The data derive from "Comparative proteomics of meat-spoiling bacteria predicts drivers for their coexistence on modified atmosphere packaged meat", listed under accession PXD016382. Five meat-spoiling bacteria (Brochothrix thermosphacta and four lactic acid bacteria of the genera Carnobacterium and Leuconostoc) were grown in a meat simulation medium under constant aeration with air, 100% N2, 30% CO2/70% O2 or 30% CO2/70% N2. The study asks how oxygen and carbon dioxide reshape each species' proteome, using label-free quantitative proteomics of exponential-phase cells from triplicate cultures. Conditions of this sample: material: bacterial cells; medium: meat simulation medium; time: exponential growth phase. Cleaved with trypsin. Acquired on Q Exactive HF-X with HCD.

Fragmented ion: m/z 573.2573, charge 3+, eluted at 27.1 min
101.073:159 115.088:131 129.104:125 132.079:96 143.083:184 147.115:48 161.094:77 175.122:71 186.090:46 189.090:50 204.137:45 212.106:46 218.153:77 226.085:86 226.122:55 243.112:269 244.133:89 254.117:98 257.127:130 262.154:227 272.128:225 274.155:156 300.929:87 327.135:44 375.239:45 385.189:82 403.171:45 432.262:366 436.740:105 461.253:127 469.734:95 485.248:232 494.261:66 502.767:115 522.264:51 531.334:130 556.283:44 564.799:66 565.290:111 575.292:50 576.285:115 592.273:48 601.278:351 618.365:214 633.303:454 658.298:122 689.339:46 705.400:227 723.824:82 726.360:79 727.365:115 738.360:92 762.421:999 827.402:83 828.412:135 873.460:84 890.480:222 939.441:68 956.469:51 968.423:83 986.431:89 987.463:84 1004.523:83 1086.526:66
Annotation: y12++ 601.278; b3 272.128; y1-H2O 129.104; y13++ 658.298; b3-H2O 254.117; y8 738.360; a3 244.133; y14++ 723.824; y1 147.115; y12-H2O++ 592.273; y2 204.137; b4 403.171
Interpretation: GS(+27.99)VMNPNDHPHGGGEGK 25% or (+27.99)-GSVMNPNDHPHGGGEGK 15%
The doubt is over which residue is modified.